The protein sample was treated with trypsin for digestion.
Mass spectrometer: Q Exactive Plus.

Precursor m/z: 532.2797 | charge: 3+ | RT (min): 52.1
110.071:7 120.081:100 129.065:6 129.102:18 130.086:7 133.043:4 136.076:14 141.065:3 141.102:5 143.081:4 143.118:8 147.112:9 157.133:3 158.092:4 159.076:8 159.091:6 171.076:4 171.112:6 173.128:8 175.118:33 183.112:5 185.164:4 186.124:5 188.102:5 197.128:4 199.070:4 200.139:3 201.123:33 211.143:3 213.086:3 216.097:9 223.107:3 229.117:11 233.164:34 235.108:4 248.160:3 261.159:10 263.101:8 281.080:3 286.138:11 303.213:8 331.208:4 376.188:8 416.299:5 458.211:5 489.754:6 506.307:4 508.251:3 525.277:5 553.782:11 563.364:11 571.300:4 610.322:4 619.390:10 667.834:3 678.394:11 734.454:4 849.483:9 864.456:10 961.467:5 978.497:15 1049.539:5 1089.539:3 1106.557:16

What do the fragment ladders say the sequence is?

The precursor m/z of 532.2797 at charge 3+ translates to a neutral mass of 1593.817 Da.

In the y series, reading runs from the C-terminus and begins at water plus a proton (19.018):
y1 175.118: +156.100 = R
y2 303.213: +128.095 = K
y3 416.299: +113.086 = L/I
y4 563.364: +147.065 = F
y5 678.394: +115.030 = D
y6 864.456: +186.062 = E(+57.02)
y7 978.497: +114.041 = N
y8 1049.539: +71.042 = A
y9 1106.557: +57.018 = G
Gap from the last y ion to MH+: 488.27 = an unresolved gap

b ladder, read from the N-terminal end, beginning with a proton (1.007):
b2 261.159: +260.152 = a gap that may be F + L/I (this step gives no order)
b3 376.188: +115.029 = D

From b 376.188, y 1106.557 and the neutral mass: 113.09 = L/I

Together the steps give [260.152]DLGANE[Carbamidomethyl]DFLKR, with each open stretch written as its mass. L stands for leucine or isoleucine, which have the same mass.

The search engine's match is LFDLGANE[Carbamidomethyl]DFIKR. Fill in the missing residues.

LF weighs 260.152, for the gap of 260.152.
Total: 1593.815 Da calculated, 1593.817 Da from the precursor.

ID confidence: 0.85
Labelled peaks:
- 175.118: y(1)
- 303.213: y(2)
- 416.299: y(3)
- 563.364: y(4)
- 678.394: y(5)
- 864.456: y(6)
- 978.497: y(7)
- 489.754: y(7)++
- 1049.539: y(8)
- 525.277: y(8)++
- 1106.557: y(9)
- 553.782: y(9)++
- 610.322: y(10)++
- 667.834: y(11)++
- 261.159: b(2)
- 376.188: b(3)
- 158.092: y(1)-NH3
- 200.139: y(3)-NH3++
- 961.467: y(7)-NH3
- 1089.539: y(9)-NH3
- 233.164: a(2)
- 129.065: int(GA)
- 143.118: int(LG-CO)
- 171.112: int(LG)
- 201.123: int(DL-CO)
- 229.117: int(DL)
- 235.108: int(FD-CO)
- 263.101: int(FD)
- 286.138: int(DLG)
- 120.081: imm F